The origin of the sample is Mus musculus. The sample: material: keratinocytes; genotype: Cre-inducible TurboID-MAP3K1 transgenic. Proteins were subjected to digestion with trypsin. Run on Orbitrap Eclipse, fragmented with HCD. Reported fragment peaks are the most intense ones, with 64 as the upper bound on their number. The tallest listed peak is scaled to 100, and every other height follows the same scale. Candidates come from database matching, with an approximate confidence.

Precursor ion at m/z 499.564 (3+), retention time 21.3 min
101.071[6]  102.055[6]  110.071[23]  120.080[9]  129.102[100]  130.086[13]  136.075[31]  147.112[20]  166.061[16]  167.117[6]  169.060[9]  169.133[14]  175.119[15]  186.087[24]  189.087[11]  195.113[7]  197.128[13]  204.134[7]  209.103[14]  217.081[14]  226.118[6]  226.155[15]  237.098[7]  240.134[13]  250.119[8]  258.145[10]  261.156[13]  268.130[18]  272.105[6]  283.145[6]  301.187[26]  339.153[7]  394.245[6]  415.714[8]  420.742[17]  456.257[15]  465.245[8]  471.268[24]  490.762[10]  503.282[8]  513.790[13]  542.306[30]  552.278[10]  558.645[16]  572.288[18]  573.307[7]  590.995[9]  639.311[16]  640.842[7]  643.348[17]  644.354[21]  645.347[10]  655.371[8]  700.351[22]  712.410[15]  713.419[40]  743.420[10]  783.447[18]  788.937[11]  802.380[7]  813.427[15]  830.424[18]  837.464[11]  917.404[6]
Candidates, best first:
  [Formyl]-HASQKDYSSGFGGK (80%)
Peak labels:
- 147.112: y_1
- 204.134: y_2
- 261.156: y_3
- 465.245: y_5
- 552.278: y_6
- 639.311: y_7
- 802.380: y_8
- 917.404: y_9
- 166.061: b_1
- 237.098: b_2
- 129.102: y_1-H2O
- 130.086: y_1-NH3
- 268.130: y_6-NH3 2+
- 339.153: b_6-H2O 2+
- 209.103: a_2
- 101.071: imm(Q)
- 110.071: imm(H)
- 120.080: imm(F)
- 136.075: imm(Y)